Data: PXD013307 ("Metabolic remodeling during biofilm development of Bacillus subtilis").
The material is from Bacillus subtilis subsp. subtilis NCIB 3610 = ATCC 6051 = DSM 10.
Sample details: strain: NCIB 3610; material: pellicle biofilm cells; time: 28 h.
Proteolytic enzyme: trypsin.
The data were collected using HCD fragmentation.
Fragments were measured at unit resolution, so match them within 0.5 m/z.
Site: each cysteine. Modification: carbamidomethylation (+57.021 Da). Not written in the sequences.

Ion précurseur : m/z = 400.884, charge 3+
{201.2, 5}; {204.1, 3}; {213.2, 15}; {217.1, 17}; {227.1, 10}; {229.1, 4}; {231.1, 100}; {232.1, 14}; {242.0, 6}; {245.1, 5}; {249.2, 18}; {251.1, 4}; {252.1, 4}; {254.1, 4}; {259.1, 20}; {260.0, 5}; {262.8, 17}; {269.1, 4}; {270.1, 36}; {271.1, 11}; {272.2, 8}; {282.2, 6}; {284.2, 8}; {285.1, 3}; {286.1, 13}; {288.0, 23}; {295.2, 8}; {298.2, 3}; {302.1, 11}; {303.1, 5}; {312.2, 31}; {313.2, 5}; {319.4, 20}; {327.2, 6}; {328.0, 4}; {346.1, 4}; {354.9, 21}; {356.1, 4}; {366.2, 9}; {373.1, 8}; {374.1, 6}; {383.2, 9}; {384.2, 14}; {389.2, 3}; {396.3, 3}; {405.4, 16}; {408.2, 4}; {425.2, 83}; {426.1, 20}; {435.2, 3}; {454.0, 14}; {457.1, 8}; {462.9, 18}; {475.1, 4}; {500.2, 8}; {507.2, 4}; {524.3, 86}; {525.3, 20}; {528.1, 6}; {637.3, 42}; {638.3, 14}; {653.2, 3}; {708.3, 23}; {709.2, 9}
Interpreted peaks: 312.2 y2 | 425.2 y3 | 524.3 y4 | 262.8 y4²⁺ | 637.3 y5 | 319.4 y5²⁺ | 708.3 y6 | 354.9 y6²⁺ | 405.4 y7²⁺ | 462.9 y8²⁺ | 408.2 y3-NH3 | 259.1 b2-H2O | 249.2 a2 | 213.2 y3²⁺ or y5³⁺ | 426.1 y3 isotope | 525.3 y4 isotope | 638.3 y5 isotope | 709.2 y6 isotope
Call: EFDTALVLHR
Confidence: 99%
Modifications: none
Matched intensity: 52%
Bonds covered: 7 of 9
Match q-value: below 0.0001
Organism: Bacillus subtilis
Observed mass: 1199.630 Da
Residues the ladder does not order: E1-F2, H9-R10